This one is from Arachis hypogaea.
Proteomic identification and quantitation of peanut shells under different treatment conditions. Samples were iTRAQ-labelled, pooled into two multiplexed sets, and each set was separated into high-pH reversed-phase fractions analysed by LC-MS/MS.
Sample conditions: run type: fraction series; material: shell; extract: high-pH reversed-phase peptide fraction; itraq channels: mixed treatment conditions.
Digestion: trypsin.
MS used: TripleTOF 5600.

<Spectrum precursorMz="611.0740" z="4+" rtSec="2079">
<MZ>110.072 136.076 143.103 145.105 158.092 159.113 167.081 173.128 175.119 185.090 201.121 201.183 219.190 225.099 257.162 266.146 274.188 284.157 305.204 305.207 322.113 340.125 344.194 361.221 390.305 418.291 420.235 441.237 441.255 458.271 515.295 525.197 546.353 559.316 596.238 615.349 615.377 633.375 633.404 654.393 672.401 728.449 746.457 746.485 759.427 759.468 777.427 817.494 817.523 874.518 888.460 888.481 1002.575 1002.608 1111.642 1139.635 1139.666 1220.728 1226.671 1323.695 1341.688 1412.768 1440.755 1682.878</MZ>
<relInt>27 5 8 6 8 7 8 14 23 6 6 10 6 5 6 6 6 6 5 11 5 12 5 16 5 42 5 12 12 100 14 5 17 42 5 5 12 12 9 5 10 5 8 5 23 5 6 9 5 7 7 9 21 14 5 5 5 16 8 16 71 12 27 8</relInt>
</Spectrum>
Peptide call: [iTRAQ8plex]-IQSLAGQHSDVLESLTPSVR (99%)
PTMs: an iTRAQ 8-plex tag on the N-terminus
Molecular formula: C98[13C]7H177N30[15N]O35
Explained intensity: 80%
Backbone bonds with an ion: 19 of 19
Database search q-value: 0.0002
Interpreted peaks: 110.07 is immonium H; 158.09 is y1-NH3; 167.08 is int(PS-H2O); 173.13 is int(SL-CO); 175.12 is y1; 185.09 is int(PS); 201.12 is int(SL); 225.10 is int(HS); 257.16 is y2-NH3; 266.15 is int(PSV-H2O); 274.19 is y2; 284.16 is int(PSV); 305.21 is whole tag; 322.11 is int(HSD-H2O); 340.13 is int(HSD); 344.19 is y3-NH3; 361.22 is y3; 390.31 is a1; 418.29 is b1; 441.24 is y4-NH3; 458.27 is y4; 546.35 is b2; 559.32 is y5; 615.38 is b3-H2O; 633.38 is b3; 654.39 is y6-H2O; 672.40 is y6; 728.45 is b4-H2O; 746.49 is b4; 759.43 is y7; 777.43 is b12^2; 817.52 is b5; 874.52 is b6; 888.48 is y8; 1002.58 is b7; 1111.64 is a8; 1139.64 is b8; 1226.67 is b9; 1323.70 is b10-H2O; 1341.69 is b10; 1412.77 is a11; 1440.76 is b11; 1682.88 is b13